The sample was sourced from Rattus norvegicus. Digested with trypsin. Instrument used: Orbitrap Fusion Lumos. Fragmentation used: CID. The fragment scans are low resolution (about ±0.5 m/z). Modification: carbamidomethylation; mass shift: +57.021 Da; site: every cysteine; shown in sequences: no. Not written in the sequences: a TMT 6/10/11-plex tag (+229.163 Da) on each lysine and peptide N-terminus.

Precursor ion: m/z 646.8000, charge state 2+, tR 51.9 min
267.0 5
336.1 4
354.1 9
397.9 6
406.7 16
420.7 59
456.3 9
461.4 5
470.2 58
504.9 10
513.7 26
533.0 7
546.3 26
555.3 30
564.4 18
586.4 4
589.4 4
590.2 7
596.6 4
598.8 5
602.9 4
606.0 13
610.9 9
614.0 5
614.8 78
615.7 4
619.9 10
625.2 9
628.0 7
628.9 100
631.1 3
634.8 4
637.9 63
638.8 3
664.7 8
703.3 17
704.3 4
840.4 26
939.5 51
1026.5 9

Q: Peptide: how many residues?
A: The peptide has 10 residues.

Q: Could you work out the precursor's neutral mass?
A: Result 1291.585 Da; calc: (m/z − 1.00728) × 2.

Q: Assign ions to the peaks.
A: y2 +TM[+15.9949] at 267.0, y3 +S at 354.1, y5 +HV at 590.2, b4 at 589.4, b5 +N at 703.3, b6 +H at 840.4, b6(2+) at 420.7, b7 +V at 939.5, b7(2+) at 470.2, b8 +S at 1026.5, b8(2+) at 513.7, b9(2+) +T at 564.4, y3-H2O at 336.1, precursor-H2O(2+) at 637.9

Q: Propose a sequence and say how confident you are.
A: GACANHVSTM[+15.9949] [98%]

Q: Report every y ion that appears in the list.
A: y2, y3 and y5.

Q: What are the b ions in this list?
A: b4, b5, b6, b7, b8 and b9.

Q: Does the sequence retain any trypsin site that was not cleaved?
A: It has none.